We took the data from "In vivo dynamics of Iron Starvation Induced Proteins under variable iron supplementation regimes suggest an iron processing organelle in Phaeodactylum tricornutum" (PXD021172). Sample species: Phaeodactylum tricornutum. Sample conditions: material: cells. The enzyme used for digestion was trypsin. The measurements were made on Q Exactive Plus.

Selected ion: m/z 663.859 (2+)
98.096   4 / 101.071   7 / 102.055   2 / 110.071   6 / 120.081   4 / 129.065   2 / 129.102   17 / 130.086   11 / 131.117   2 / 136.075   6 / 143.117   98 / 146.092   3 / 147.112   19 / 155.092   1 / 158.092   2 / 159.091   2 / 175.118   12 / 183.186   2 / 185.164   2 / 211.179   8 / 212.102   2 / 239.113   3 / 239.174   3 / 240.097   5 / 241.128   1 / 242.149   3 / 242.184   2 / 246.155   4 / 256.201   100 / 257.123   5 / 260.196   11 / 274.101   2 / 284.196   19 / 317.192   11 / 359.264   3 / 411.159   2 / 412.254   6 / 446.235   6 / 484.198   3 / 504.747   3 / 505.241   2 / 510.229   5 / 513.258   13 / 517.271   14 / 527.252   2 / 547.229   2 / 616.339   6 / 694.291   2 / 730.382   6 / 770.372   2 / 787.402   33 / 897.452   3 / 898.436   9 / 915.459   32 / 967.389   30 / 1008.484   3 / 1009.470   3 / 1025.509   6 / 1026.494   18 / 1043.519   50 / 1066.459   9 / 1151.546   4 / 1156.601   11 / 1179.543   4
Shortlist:
1. [Carbamidomethyl]-LLQQGNVAEAAR: 0.80
Measured neutral mass: 1325.703 Da
Annotated peaks: 256.201 (a2); 143.117 (a1); 1043.519 (y10); 787.402 (y8); 915.459 (y9); 284.196 (b2); 1026.494 (y10-NH3); 517.271 (y5); 513.258 (y10-H2O(2+)); 175.118 (y1); 1156.601 (y11); 317.192 (y3); 898.436 (y9-NH3); 101.071 (immonium Q); 412.254 (b3); 730.382 (y7); 1025.509 (y10-H2O); 616.339 (y6); 446.235 (y4); 257.123 (internal-QQ); 246.155 (y2); 897.452 (y9-H2O); 242.149 (internal-LQ); 770.372 (y8-NH3); 158.092 (y1-NH3); 102.055 (immonium E)